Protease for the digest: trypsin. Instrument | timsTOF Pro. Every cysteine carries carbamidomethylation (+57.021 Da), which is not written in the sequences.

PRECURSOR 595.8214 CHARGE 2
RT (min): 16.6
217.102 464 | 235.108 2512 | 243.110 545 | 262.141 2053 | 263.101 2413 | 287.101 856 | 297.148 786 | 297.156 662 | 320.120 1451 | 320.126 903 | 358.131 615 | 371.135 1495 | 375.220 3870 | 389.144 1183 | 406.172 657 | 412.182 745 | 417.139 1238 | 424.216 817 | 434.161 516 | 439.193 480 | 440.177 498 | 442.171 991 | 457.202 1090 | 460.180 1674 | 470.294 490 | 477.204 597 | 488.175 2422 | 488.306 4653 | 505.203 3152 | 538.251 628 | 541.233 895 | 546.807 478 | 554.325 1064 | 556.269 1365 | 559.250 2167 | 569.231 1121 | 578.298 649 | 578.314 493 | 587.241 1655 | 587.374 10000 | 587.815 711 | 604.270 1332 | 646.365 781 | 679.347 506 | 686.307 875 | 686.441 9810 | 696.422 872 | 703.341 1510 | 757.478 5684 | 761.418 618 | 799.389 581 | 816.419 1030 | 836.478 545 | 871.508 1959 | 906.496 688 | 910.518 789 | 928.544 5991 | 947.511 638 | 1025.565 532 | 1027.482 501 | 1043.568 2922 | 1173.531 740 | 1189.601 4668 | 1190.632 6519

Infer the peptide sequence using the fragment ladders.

The 2+ precursor ion, m/z 595.8214, has neutral mass 1189.628 Da.

From a start of water plus a proton (19.018), the y ions read from the C-terminal end:
y2 262.141: +243.123 = maybe D + K, or R + S; order not shown
y3 375.220: +113.079 = L/I
y4 488.306: +113.086 = L/I
y5 587.374: +99.068 = V
y6 686.441: +99.067 = V
y7 757.478: +71.037 = A
y8 871.508: +114.030 = N
y9 928.544: +57.036 = G
y10 1043.568: +115.024 = D
From the end of the y ladder to the whole peptide (MH+): 147.07 = F

Start at 1.007 (a proton) and follow the b series from the N-terminus:
b2 263.101: +262.094 = maybe D + F, or M + M; order not shown
b3 320.126: +57.025 = G
b4 434.161: +114.035 = N
b5 505.203: +71.042 = A
b6 604.270: +99.067 = V
b7 703.341: +99.071 = V
b8 816.419: +113.078 = L/I
(MH+ - H2O) less the final b ion: 356.21 = an unread stretch

That gives FDGNAVVLL<243.123>; these steps do not settle the rest. Mass does not tell L from I, so L stands for either.

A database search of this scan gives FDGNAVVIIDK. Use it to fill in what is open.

DK accounts for the 243.123 gap (calc. 243.122).
Its calculated mass is 1189.634 Da, and the precursor gives 1189.628.

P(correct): 99%
Peak identities: 235.108 is a2, 243.110 is internal GNA, 262.141 is y2, 263.101 is b2, 320.126 is b3, 375.220 is y3, 406.172 is a4, 417.139 is b4-NH3, 434.161 is b4, 470.294 is y4-H2O, 477.204 is a5, 488.175 is b5-NH3, 488.306 is y4, 505.203 is b5, 587.241 is b6-NH3, 587.374 is y5, 604.270 is b6, 686.307 is b7-NH3, 686.441 is y6, 703.341 is b7, 757.478 is y7, 799.389 is b8-NH3, 816.419 is b8, 871.508 is y8, 910.518 is y9-H2O, 928.544 is y9, 1025.565 is y10-H2O, 1043.568 is y10, 1190.632 is precursor